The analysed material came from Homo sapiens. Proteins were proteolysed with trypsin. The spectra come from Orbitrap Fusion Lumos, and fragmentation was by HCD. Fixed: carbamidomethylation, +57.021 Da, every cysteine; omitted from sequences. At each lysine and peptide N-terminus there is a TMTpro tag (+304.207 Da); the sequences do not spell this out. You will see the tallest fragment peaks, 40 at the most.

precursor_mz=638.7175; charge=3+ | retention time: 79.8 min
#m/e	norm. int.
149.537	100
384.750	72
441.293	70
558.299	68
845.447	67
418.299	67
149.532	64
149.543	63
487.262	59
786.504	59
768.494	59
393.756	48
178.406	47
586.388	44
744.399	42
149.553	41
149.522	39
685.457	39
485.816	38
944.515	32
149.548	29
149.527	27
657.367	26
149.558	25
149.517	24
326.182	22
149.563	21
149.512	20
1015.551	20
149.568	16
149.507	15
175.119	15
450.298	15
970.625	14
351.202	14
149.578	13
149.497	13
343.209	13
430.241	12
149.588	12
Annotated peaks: 175.12 [y1], 326.18 [y3-NH3], 343.21 [y3], 418.30 [b1], 430.24 [y4], 487.26 [y5], 558.30 [y6], 586.39 [b3], 657.37 [y7], 685.46 [b4], 744.40 [y8], 768.49 [b5-H2O], 786.50 [b5], 845.45 [y9], 944.52 [y10], 970.63 [b7], 1015.55 [y11]
Ranking:
- IPAVTLAVTSVAGSPAR	0.99
Calculated mass: 1913.1271 Da
Mass error: +1.9 ppm
Protein: Microtubule cross-linking factor 1 (MTCL1, Q9Y4B5)
Position in protein: 183-199
Species: Homo sapiens
Measured neutral mass: 1913.131 Da